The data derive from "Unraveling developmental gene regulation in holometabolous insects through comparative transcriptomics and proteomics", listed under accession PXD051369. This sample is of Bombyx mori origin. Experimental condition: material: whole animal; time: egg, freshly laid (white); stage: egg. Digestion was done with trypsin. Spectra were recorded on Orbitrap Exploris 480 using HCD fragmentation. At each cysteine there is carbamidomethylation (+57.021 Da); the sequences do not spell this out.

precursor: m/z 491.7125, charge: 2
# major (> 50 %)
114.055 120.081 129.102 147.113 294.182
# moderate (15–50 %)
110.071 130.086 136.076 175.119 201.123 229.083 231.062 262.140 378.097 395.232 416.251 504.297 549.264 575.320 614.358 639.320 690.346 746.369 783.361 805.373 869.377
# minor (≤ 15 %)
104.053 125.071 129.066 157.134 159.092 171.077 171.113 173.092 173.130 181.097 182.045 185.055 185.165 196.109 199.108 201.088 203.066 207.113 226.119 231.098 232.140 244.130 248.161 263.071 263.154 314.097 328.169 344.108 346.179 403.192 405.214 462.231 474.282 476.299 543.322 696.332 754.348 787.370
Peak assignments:
| m/z | ion |
|---|---|
| 147.113 | y1 +K |
| 294.182 | y2 +F |
| 395.232 | y3 +T |
| 639.320 | y5 +M[+15.9949]P |
| 754.348 | y6 +D |
| 869.377 | y7 +D |
| 114.055 | b1 +[+42.0106]-A |
| 229.083 | b2 +D |
| 344.108 | b3 +D |
| 129.102 | y1-18 |
| 130.086 | y1-17 |
| 575.320 | y5-64 |
| 690.346 | y6-64 |
| 805.373 | y7-64 |
| 201.088 | a2 |
| 328.169 | int PTF-18 |
| 346.179 | int PTF |
| 378.097 | int DDM[+15.9949] |
| 104.053 | immonium M |
| 120.081 | immonium F |
Call: [+42.0106]-ADDM[+15.9949]PTFK (prob. 0.99)
Mods: acetylation on the N-terminus and oxidation on M4
Chemical formula: C42H63N9O16S
Calculated monoisotopic mass: 981.4113 Da
Error: -0.9 ppm
Matched intensity: 51%
Bond coverage: 6 of 7
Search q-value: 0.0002
Taxon: Bombyx mori
Observed mass: 981.410 Da